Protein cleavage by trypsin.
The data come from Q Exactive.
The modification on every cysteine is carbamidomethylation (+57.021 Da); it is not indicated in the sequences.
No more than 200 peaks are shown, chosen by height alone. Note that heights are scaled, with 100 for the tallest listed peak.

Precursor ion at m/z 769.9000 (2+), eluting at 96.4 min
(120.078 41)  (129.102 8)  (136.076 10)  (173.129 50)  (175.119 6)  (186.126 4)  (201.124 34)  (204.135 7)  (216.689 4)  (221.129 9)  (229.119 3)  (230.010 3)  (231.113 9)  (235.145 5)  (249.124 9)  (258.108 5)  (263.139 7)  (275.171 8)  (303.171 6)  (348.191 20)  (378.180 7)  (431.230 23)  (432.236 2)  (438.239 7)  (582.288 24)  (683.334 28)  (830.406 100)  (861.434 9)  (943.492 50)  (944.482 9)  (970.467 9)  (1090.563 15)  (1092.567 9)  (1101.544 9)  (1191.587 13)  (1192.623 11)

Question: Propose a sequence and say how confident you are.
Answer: SLFTFIFTGSYAGK
Posterior probability: 0.99

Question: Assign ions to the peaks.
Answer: 204.14 [y2], 275.17 [y3], 438.24 [y4], 582.29 [y6], 683.33 [y7], 830.41 [y8], 943.49 [y9], 1090.56 [y10], 1191.59 [y11], 201.12 [b2], 348.19 [b3], 1101.54 [b10], 129.10 [y1-H2O], 186.13 [y2-H2O], 431.23 [b4-H2O], 173.13 [a2], 221.13 [internal FT-CO], 231.11 [internal FT-H2O], 249.12 [internal FT], 120.08 [imm. F], 136.08 [imm. Y], 432.24 [b4-H2O iso1]

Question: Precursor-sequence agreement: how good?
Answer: Theoretical m/z 769.8981; mass error +2.4 ppm.

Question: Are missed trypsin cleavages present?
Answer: No, none.

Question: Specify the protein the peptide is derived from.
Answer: Multidrug resistance protein 1 (PF3D7_0523000, Q7K6A5), residues 1066 to 1079.